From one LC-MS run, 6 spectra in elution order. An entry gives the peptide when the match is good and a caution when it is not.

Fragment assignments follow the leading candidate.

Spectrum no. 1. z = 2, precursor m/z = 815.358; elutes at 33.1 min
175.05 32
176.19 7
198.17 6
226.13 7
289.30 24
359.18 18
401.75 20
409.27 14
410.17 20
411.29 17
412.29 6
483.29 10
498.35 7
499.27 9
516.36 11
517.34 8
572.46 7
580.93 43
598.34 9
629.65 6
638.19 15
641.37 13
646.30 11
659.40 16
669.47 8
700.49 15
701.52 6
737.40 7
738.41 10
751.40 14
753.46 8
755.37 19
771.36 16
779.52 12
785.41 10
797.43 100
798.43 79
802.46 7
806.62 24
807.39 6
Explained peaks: 175.05 = y1 +R, 289.30 = y3 +GG, 646.30 = y6 +EVE, 802.46 = y7 +R, 401.75 = y7++, 516.36 = y9++ +ND, 580.93 = y10++ +E, 638.19 = y11++ +D, 738.41 = y13++ +AE, 226.13 = b2 +(+26)-QA, 499.27 = y5-H2O, 785.41 = y7-NH3, 198.17 = a2, 806.62 = p-H2O++
Match: (+26)-QAEDENDREVEGGR, probability 0.85
PTMs: an acetaldehyde adduct on the N-terminus
Backbone bonds with an ion: 9 of 13
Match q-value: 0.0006

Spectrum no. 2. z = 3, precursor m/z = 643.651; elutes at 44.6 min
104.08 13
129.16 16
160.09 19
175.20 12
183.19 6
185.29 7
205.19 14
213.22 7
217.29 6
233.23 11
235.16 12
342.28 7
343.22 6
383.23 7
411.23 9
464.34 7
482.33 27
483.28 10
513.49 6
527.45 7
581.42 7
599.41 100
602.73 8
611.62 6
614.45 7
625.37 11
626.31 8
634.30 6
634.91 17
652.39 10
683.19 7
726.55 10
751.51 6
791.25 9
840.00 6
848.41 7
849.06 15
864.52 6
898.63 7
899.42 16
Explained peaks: 482.33 = y4, 581.42 = y5 +V, 652.39 = y6 +A, 751.51 = y7 +V, 864.52 = y8 +L, 683.19 = y13++, 726.55 = y14++ +S, 791.25 = y15++ +E, 899.42 = y17++ +TD, 599.41 = y17+++, 233.23 = b2 +MT, 129.16 = y1-H2O, 464.34 = y4-H2O, 205.19 = a2, 104.08 = M immonium, 483.28 = y4 13C
Match: MTDESGEDAKLVAVPHTK isolated at M+1, probability 0.99
PTMs: none
Backbone bonds with an ion: 10 of 17
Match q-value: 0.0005

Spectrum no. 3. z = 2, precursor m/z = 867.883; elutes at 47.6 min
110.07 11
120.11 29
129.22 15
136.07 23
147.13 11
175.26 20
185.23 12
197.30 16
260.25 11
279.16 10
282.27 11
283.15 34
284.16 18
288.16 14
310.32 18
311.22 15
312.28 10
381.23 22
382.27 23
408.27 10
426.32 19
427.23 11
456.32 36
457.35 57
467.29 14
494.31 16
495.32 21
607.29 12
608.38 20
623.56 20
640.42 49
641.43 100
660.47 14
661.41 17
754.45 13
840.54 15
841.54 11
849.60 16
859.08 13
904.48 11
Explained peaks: 147.13 = y1 +K, 660.47 = y6, 904.48 = y8 +PM(ox), 426.32 = b3 +FYD, 129.22 = y1-H2O, 408.27 = b3-H2O, 283.15 = a2, 136.07 = Y immonium
Match: FYDESTSPM(ox)PSELSK isolated at M+1, probability 0.75

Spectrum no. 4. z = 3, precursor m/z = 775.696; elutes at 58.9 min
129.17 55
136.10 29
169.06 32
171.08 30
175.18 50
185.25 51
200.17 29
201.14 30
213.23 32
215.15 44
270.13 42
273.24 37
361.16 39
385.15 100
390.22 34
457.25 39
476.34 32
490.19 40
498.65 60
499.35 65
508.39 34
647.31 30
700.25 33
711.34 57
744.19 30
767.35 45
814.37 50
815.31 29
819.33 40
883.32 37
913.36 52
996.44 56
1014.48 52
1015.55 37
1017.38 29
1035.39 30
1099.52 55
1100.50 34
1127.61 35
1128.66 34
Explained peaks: 175.18 = y1 +R, 390.22 = y4 +TGG, 711.34 = y7 +SSM(ox), 883.32 = y9 +GD, 1099.52 = y11 +DT, 1035.39 = y19++, 385.15 = b3 +RVE, 700.25 = b5 +PW(diox), 814.37 = b6 +N, 913.36 = b7 +V, 457.25 = b7++, 1014.48 = b8 +T, 1127.61 = b9 +L, 136.10 = y3-H2O++, 647.31 = y13-H2O++, 996.44 = b8-H2O, 815.31 = b6 13C, 1015.55 = b8 13C, 1100.50 = y11 13C
Match: RVEPW(diox)NVTLVDTGDSSM(ox)TGGR, probability 0.85
PTMs: dioxidation on W5 and oxidation on M17
Backbone bonds with an ion: 12 of 20
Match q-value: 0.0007

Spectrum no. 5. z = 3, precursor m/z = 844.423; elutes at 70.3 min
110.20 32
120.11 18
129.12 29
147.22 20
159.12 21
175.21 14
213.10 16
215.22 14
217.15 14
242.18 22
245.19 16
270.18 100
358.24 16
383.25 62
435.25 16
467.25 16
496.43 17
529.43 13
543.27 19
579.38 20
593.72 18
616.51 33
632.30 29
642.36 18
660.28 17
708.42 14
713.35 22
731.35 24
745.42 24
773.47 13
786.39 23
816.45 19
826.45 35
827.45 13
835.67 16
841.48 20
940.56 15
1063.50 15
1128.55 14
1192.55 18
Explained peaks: 147.22 = y1 +K, 642.36 = y5, 841.48 = y7 +AQ, 940.56 = y8 +V, 616.51 = y11++ +PGH, 245.19 = b2 +DE, 358.24 = b3 +L, 632.30 = b5 +HH, 745.42 = b6 +L, 816.45 = b7 +A, 529.43 = b9++ +LQ, 1192.55 = b21++, 129.12 = y1-H2O, 467.25 = a4, 217.15 = a2 or y2-NH3, 110.20 = H immonium, 120.11 = F immonium
Match: DELHHLALQELPGHVAQTC(cam)FSK isolated at M+1, probability 0.99
PTMs: carbamidomethylation on C19
Backbone bonds with an ion: 11 of 21
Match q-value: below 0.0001

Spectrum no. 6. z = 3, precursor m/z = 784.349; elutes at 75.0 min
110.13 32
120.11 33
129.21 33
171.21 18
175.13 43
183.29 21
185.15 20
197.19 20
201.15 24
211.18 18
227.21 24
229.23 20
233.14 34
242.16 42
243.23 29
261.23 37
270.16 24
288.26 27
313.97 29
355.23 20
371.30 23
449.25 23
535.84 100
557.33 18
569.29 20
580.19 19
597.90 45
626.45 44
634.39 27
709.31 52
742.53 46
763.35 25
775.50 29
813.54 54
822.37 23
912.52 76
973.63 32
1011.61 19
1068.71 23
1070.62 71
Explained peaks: 175.13 = y1 +R, 634.39 = y6, 763.35 = y7 +E, 973.63 = y9 +PL, 1070.62 = y10 +P, 535.84 = y10++, 449.25 = b4, 580.19 = b5 +M, 709.31 = b6 +E, 355.23 = b6++, 822.37 = b7 +I, 110.13 = H immonium, 120.11 = F immonium
Match: C(pyrocam)PHAMEIC(cam)NNAPPLEAFSPGR, probability 0.60

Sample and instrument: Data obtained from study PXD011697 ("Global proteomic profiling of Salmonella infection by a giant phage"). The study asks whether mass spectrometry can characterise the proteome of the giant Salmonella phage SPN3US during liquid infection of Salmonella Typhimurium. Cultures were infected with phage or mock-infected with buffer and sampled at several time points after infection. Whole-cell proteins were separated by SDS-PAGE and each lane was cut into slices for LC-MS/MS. Recorded for this sample: organism: Salmonella enterica serovar Typhimurium; material: cells; medium: M9CA medium with glucose. Digestion protease: trypsin. Acquisition was done on Orbitrap Fusion Lumos. The fragment scans are low resolution (about ±0.5 m/z).